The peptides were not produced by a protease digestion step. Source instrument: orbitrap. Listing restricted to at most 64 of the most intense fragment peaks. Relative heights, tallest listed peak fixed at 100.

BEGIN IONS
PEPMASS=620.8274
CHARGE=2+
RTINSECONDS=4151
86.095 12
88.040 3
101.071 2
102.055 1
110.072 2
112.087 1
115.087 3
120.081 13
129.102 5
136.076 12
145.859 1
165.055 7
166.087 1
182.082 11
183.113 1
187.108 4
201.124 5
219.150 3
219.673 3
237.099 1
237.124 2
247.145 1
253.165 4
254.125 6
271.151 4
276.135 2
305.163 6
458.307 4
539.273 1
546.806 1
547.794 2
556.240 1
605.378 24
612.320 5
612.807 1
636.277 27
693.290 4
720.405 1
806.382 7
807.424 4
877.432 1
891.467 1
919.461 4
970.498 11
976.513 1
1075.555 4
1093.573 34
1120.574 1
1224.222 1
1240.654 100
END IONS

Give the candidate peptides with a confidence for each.
NRYSDGLLRF
Estimated confidence: 0.99

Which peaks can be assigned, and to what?
86.095  L/I immonium
88.040  D immonium
112.087  R-NH3 immonium
120.081  F immonium
136.076  Y immonium
166.087  y1+
254.125  b2-NH3+
271.151  b2+
305.163  y2-NH3+
605.378  y5+
612.320  parent-NH3++
636.277  b5+
693.290  b6+
720.405  y6+
806.382  b7+
807.424  y7+
891.467  a8+
919.461  b8+
970.498  y8+
1075.555  b9+

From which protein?
Leucine zipper putative tumor suppressor 1 (LZTS1, Q9Y250), residues 35 to 44.

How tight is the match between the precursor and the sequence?
A theoretical m/z of 620.8253 puts the error at +3.4 ppm.

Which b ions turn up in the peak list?
b2, b5, b6, b7, b8 and b9.